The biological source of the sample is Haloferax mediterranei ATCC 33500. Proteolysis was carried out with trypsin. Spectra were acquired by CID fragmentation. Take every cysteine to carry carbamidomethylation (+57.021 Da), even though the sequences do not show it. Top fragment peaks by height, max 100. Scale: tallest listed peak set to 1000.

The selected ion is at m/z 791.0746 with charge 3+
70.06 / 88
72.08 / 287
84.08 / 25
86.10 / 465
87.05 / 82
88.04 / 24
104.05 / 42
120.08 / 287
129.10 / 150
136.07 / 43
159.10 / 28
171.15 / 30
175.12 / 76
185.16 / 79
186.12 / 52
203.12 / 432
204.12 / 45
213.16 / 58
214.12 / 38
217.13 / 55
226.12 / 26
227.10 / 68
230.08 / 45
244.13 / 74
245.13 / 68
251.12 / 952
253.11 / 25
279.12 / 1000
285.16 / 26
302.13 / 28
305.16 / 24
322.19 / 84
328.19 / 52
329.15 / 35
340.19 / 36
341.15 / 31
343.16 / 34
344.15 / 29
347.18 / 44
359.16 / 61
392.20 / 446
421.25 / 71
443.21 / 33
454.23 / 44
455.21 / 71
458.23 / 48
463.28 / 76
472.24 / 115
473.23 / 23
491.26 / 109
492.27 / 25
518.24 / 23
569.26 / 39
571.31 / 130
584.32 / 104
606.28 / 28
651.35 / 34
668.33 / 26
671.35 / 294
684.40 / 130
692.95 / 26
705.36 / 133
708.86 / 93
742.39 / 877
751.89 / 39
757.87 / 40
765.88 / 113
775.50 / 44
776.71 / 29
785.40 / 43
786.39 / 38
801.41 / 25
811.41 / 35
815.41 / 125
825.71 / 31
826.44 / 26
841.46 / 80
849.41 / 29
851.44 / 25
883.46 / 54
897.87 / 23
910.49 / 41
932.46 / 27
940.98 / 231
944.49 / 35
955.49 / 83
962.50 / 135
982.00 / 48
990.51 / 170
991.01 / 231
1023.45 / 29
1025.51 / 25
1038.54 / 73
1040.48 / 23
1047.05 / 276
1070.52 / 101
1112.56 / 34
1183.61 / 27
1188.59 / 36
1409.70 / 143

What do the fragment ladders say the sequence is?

For the precursor at m/z 791.0746 in charge state 3+, the neutral mass is 2370.202 Da.

y-ion ladder, read starting at the C-terminus, from H2O plus a proton (19.018):
y1 175.12: +156.10 = R
y2 322.19: +147.07 = F
y3 421.25: +99.06 = V
y4 584.32: +163.07 = Y
y5 671.35: +87.03 = S
y6 742.39: +71.04 = A
y7 841.46: +99.07 = V
y8 955.49: +114.03 = N
y9 1070.52: +115.03 = D
y10 1183.61: +113.09 = L/I
y12 1409.70: +226.09 = a gap consistent with E + P
From the last y ion to the intact peptide (MH+): 961.51 = a gap of unknown composition

For the b series, read from the N-terminus and start from a proton (1.007):
b2 279.12: +278.11 = a gap consistent with F + M
b3 392.20: +113.08 = L/I
b4 491.26: +99.06 = V
b 849.41: +358.15 = a gap of unknown composition
b 962.50: +113.09 = L/I
b 1188.59: +226.09 = a gap consistent with E + P

Reading, N- to C-terminus: [278.11 Da]LV[358.15 Da]L[226.09 Da]LDNVASYVFR (unresolved stretches are given as masses). Leu and Ile weigh the same, so both are written L.

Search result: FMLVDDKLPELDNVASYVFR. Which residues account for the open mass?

278.11 Da is FM, whose residues add up to 278.109.
358.15 Da is DDK, whose residues add up to 358.149.
226.09 Da is PE, whose residues add up to 226.095.
The whole peptide comes to 2370.193 Da, against 2370.202 measured.

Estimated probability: 0.99
Matched peaks: {"175.12": "y1", "322.19": "y2", "421.25": "y3", "584.32": "y4", "671.35": "y5", "742.39": "y6", "841.46": "y7", "955.49": "y8", "1070.52": "y9", "1183.61": "y10", "1409.70": "y12", "705.36": "y12^2", "883.46": "y15^2", "940.98": "y16^2", "990.51": "y17^2", "1047.05": "y18^2", "1112.56": "y19^2", "279.12": "b2", "392.20": "b3", "491.26": "b4", "849.41": "b7", "962.50": "b8", "1188.59": "b10", "651.35": "b11^2", "708.86": "b12^2", "765.88": "b13^2", "815.41": "b14^2", "1025.51": "b18^2", "305.16": "y2-NH3", "932.46": "y16-NH3^2", "982.00": "y17-NH3^2", "1038.54": "y18-NH3^2", "944.49": "b8-H2O", "251.12": "a2", "785.40": "precursor-NH3^3", "185.16": "internal-LV-CO", "186.12": "internal-NV-CO", "213.16": "internal-LV", "214.12": "internal-NV", "227.10": "internal-PE", "230.08": "internal-DN", "244.13": "internal-DK", "285.16": "internal-NVA", "329.15": "internal-DNV", "340.19": "internal-LPE", "343.16": "internal-LDN", "359.16": "internal-DDK", "443.21": "internal-LVDD", "455.21": "internal-PELD", "458.23": "internal-VDDK", "472.24": "internal-DDKL", "569.26": "internal-PELDN", "668.33": "internal-PELDNV", "70.06": "imm. P", "72.08": "imm. V", "84.08": "imm. K-NH3", "86.10": "imm. L/I", "88.04": "imm. D", "104.05": "imm. M", "120.08": "imm. F", "136.07": "imm. Y", "991.01": "y17^2 iso1"}